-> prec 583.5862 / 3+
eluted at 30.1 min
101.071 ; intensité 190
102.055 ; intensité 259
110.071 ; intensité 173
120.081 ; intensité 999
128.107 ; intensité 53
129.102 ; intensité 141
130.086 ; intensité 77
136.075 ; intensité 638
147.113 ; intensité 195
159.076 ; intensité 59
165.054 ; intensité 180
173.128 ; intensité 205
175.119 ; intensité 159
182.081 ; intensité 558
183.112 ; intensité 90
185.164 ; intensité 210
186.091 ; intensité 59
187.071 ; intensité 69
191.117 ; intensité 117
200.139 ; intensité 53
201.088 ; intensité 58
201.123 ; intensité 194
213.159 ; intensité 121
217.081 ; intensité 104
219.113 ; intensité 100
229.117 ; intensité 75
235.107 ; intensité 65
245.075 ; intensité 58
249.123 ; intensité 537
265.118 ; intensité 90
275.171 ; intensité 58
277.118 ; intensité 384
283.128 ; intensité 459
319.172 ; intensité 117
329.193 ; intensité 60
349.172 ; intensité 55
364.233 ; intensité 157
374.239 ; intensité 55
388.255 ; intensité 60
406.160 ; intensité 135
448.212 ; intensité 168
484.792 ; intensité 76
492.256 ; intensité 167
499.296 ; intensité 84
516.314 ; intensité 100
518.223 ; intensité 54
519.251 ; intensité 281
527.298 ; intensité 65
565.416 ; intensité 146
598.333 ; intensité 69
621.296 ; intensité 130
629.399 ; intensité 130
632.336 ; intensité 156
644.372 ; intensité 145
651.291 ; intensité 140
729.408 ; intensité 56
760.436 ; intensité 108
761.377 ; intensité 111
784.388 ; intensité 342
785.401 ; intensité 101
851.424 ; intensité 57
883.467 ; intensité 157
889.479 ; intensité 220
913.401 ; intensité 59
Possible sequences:
1. DEGEEEAEVELAESGR: 90%
Mass error: -0.9 ppm; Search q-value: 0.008; Taxon: Homo sapiens; Observed mass: 1747.737 Da; Order taken from the database: D1-E2, G3-V9, S14-G15
Annotated peaks: 175.119 y(1), 319.172 y(3), 448.212 y(4), 519.251 y(5), 632.336 y(6), 761.377 y(7), 245.075 b(2), 651.291 y(12)-17^2+, 217.081 a(2), 102.055 imm. E

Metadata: Material from Homo sapiens was analysed. Conditions of this sample: strain: HEK293T; material: cell lysate; extract: anti-FLAG immunoprecipitate, 3×FLAG peptide eluate; time: 48 h after transfection. Digestion was done with trypsin. MS/MS on Q Exactive HF, fragmentation by HCD.